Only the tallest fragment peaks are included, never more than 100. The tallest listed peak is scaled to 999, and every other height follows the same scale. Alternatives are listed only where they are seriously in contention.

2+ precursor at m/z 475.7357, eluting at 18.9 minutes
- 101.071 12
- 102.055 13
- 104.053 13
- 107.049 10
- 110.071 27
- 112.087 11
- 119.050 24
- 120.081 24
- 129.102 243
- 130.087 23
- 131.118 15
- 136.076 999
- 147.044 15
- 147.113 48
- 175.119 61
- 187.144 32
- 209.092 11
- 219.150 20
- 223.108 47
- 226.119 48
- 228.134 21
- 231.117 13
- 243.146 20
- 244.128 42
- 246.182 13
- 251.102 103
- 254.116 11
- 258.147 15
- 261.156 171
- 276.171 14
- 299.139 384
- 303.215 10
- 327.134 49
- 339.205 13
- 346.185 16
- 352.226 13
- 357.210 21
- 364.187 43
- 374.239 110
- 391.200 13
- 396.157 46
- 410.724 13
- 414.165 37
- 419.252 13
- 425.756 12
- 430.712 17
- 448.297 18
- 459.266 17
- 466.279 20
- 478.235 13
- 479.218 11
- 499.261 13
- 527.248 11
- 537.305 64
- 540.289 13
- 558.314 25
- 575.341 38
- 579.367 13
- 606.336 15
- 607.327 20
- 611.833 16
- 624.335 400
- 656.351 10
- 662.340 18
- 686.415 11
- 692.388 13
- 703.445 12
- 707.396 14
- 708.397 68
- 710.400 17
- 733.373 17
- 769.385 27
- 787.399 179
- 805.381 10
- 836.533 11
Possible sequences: {"YYSYLNK": "confident, 99%"}
Modified residues: none
Theoretical neutral mass: 949.4545 Da
Matched intensity: 77%
Cleavages seen: 6 of 6
Protein: DNA topoisomerase (ATP-hydrolyzing) (Amuc_1194, B2URD4)
Protein positions: 188-194
Protein's organism: Akkermansia muciniphila
Order not fixed by the main ion series: none
Peak labels:
- y1, 147.113
- y2, 261.156
- y3, 374.239
- y4, 537.305
- y5, 624.335
- y6, 787.399
- b2, 327.134
- b3, 414.165
- y1-H2O, 129.102
- y1-NH3, 130.087
- y2-H2O, 243.146
- y2-NH3, 244.128
- y3-NH3, 357.210
- y6-H2O, 769.385
- b3-H2O, 396.157
- a2, 299.139
- internal YS-CO, 223.108
- internal LN, 228.134
- internal YS, 251.102
- internal SYL, 364.187
- internal YLN, 391.200
- internal YSYL, 527.248
- immonium Y, 136.076

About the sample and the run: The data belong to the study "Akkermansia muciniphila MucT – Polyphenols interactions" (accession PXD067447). Biological source: Akkermansia muciniphila ATCC BAA-835. Proteins were subjected to digestion with trypsin. Peptides were fragmented with HCD and the spectra were recorded on Orbitrap Exploris 480.